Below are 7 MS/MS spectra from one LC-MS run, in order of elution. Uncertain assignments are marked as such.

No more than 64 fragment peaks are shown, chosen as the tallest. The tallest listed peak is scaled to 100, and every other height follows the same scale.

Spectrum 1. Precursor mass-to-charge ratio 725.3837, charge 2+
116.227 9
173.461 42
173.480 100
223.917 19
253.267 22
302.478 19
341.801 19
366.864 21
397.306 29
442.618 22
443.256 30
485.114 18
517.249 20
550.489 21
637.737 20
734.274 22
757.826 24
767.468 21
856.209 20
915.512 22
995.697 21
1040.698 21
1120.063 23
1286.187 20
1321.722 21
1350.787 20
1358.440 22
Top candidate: unassigned

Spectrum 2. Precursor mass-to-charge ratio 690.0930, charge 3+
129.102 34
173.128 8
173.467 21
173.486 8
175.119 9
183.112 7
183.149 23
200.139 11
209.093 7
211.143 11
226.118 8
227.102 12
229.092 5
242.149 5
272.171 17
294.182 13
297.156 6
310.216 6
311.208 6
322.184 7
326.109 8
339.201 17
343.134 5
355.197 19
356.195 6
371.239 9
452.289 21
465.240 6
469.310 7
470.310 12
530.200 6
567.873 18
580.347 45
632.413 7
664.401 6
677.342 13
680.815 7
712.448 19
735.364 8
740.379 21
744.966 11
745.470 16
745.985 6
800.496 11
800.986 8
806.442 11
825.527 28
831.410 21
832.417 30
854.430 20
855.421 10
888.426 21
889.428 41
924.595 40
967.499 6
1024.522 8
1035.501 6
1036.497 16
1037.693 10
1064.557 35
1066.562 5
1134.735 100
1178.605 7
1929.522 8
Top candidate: unknown
Part of the spectrum fits: GGGGNFGPGPGSNFR (2+), giving 175.119 y1+, 229.092 b4+, 343.134 b5+, 831.410 y8+, 888.426 y9+, 1035.501 y10+

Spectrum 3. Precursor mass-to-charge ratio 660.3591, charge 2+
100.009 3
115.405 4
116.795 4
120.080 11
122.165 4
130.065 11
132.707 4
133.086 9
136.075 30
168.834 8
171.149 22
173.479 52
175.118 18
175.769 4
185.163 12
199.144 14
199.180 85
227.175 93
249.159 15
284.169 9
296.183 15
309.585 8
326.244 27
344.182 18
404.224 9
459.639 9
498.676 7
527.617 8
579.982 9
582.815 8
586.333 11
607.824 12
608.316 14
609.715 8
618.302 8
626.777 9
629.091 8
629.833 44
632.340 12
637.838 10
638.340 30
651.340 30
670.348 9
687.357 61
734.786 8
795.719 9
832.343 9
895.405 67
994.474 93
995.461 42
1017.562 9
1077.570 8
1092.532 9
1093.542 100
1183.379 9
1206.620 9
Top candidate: no confident match

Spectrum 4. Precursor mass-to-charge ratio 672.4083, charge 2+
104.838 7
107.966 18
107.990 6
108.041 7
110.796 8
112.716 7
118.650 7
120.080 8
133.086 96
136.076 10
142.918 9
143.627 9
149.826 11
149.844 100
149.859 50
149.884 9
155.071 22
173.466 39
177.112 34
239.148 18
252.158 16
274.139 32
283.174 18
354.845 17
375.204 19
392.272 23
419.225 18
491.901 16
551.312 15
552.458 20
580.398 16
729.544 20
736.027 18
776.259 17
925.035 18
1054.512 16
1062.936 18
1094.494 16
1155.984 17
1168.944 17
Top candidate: no confident match

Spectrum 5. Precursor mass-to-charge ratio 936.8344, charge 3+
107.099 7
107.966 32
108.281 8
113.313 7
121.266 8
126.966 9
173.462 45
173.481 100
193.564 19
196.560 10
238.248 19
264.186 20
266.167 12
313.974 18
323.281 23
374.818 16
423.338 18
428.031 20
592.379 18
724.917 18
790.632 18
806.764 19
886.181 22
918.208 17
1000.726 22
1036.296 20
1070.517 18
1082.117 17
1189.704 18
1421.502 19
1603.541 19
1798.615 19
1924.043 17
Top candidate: no reliable match

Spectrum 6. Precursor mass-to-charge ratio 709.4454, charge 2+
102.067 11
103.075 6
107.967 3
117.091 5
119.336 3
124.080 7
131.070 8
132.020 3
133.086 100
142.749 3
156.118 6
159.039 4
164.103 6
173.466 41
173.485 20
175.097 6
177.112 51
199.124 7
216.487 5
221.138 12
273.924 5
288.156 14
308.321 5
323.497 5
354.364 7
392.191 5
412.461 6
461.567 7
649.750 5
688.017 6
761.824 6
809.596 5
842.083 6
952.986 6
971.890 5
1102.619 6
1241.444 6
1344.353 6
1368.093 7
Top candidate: no peptide assigned

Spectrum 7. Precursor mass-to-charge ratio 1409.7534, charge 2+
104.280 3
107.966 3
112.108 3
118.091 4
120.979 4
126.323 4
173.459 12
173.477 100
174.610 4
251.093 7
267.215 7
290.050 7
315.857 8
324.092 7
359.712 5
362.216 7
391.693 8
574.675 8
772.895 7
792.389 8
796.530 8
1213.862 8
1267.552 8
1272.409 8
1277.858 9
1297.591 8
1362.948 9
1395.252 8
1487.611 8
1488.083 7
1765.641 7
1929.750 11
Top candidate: no confident match

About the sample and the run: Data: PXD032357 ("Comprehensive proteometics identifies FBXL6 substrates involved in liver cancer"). The sample comes from Mus musculus. Conditions of this sample: material: liver tissue; health: normal tissue. Digestion enzyme: trypsin. Recorded with HCD fragmentation (instrument: Orbitrap Fusion).